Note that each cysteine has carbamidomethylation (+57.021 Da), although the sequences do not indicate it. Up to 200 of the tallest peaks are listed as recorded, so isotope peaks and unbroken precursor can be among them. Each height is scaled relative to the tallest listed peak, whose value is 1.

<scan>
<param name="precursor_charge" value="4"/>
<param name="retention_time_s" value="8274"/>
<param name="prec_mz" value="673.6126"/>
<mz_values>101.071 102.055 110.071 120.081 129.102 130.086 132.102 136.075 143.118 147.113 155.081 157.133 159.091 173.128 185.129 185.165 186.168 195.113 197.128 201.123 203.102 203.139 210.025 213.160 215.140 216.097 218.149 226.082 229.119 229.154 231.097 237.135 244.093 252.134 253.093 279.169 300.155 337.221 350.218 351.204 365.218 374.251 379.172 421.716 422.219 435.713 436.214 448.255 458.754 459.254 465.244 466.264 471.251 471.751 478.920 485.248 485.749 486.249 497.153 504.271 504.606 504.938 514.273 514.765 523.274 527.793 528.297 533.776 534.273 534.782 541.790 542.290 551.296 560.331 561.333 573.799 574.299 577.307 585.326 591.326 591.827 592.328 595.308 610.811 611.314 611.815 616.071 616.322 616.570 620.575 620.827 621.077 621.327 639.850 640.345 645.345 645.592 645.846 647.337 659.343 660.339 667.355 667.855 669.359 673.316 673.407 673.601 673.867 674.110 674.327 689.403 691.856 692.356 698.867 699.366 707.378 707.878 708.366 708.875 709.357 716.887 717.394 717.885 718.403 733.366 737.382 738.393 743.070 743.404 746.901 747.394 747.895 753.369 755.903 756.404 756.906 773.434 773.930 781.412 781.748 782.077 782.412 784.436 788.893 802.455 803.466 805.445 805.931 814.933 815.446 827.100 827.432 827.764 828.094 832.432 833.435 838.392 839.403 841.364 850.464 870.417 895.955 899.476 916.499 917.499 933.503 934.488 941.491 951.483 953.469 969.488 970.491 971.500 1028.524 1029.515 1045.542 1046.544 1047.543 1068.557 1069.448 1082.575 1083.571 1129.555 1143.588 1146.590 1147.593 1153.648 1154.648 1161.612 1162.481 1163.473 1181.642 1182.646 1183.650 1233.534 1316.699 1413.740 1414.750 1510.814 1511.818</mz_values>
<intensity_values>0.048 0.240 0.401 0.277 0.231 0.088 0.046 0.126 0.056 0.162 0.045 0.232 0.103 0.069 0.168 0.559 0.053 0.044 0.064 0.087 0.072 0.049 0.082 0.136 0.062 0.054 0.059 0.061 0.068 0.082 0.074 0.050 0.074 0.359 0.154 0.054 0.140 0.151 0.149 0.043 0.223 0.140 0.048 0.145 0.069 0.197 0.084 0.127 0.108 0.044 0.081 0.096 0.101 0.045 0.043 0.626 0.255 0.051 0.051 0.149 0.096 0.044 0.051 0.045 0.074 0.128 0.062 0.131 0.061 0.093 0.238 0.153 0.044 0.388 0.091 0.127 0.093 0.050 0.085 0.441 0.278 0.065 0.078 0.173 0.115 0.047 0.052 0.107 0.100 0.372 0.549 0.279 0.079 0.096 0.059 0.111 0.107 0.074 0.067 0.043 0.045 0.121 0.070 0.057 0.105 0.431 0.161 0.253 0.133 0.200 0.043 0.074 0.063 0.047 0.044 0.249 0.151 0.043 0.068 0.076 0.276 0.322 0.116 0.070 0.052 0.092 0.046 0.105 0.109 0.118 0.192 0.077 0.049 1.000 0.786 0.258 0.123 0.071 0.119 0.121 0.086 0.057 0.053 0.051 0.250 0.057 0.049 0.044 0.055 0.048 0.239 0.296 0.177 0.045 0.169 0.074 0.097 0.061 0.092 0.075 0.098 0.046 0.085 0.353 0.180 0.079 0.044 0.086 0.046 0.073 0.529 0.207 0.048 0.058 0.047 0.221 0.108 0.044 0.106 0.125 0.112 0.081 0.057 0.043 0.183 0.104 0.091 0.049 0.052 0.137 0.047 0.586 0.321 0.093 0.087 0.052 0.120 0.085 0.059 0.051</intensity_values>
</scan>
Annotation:
* 755.903 = y13++
* 756.404 = y13++ M+1
* 485.248 = b8++
* 1181.642 = b10
* 185.165 = a2
* 620.827 = y21++++ M+1
* 969.488 = b8
* 591.326 = b10++
* 110.071 = H immonium
* 560.331 = y4
* 620.575 = y21++++
* 252.134 = internal-PPG
* 916.499 = y7
* 717.394 = b13++ M+1
* 1182.646 = b10 M+1
* 827.432 = y21+++ M+1
* 621.077 = y21++++ M+2
* 591.827 = b10++ M+1
* 716.887 = b13++
* 756.906 = y13++ M+2
* 485.749 = b8++ M+1
* 802.455 = y6
* 707.378 = y12++
* 102.055 = E immonium
* 827.100 = y21+++
* 541.790 = b9++
* 129.102 = y1-H2O
* 365.218 = internal-PPGL
* 1045.542 = y8
* 970.491 = b8 M+1
* 747.394 = y13-NH3++
* 1146.590 = y9
* 917.499 = y7 M+1
* 827.764 = y21+++ M+2
* 147.113 = y1
* 253.093 = internal-HD
* 542.290 = b9++ M+1
* 707.878 = y12++ M+1
* 350.218 = b3
* 504.271 = y13+++
* 374.251 = y3
* 213.160 = b2
* 573.799 = y9++
* 136.075 = Y immonium
* 773.434 = b14++
* 781.748 = y20+++ M+1
* 1413.740 = y12
* 781.412 = y20+++
* 746.901 = y13-H2O++
* 1082.575 = b9
* 645.345 = y22++++
* 743.404 = y19+++ M+1
* 1046.544 = y8 M+1
* 458.754 = y7++
* 645.592 = y22++++ M+1
* 743.070 = y19+++
* 1147.593 = y9 M+1
* 159.091 = W immonium
* 639.850 = b11++
* 466.264 = internal-PPGLT
* 504.606 = y13+++ M+1
* 1183.650 = b10 M+2
* 574.299 = y9++ M+1
* 1153.648 = a10
* 561.333 = y4 M+1
* 130.086 = y1-NH3
* 201.123 = y2-NH3
* 782.077 = y20+++ M+2
* 941.491 = a8
* 1414.750 = y12 M+1
* 899.476 = y7-NH3
* 1083.571 = b9 M+1
* 465.244 = b4
* 621.327 = y21++++ M+3
* 595.308 = internal-PPGLTE
* 747.895 = y13-NH3++ M+1
* 645.846 = y22++++ M+2
* 523.274 = y8++
* 244.093 = internal-EN
* 231.097 = internal-TE
* 203.102 = internal-TE-CO
* 773.930 = b14++ M+1
* 592.328 = b10++ M+2
* 197.128 = internal-VP
* 215.140 = internal-LT
* 226.082 = internal-EN-H2O
* 218.149 = y2
* 1028.524 = y8-NH3
* 669.359 = parent-NH3++++
* 1129.555 = y9-NH3
* 782.412 = y20+++ M+3
* 216.097 = internal-EN-CO
* 186.168 = a2 M+1
* 1316.699 = y11
* 486.249 = b8++ M+2
* 514.273 = y8-H2O++
* 237.135 = internal-VH
* 805.445 = y14++
* 1154.648 = a10 M+1
* 815.446 = b15-NH3++
* 101.071 = Q immonium
* 971.500 = b8 M+2
* 698.867 = y12-NH3++
* 951.483 = b8-H2O
* 514.765 = y8-NH3++
* 828.094 = y21+++ M+3
* 155.081 = internal-PG
* 699.366 = y12-NH3++ M+1
* 195.113 = internal-PP
* 504.938 = y13+++ M+2
* 1047.543 = y8 M+2
* 459.254 = y7++ M+1
* 351.204 = internal-VPPG
Top hit: IVHDYRQGIVPPGLTENELWRAK
Confidence in the match: firm, 99%
Theoretical neutral mass: 2690.4293 Da
Mass error: -3.0 ppm
Intensity explained: 70%
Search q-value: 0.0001
Protein match: Sideroflexin-1 (SFXN1, Q9H9B4)
Observed mass: 2690.421 Da
Residues whose order the peaks leave open: Y5-G8, E18-L19

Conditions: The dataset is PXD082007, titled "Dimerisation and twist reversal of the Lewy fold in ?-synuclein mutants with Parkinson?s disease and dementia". Derived from Homo sapiens. Experimental condition: material: brain; extract: sarkosyl-insoluble fraction; method: label-free LC-MS/MS, Q Exactive Plus. The enzyme used for digestion was trypsin. Spectra were acquired by HCD fragmentation.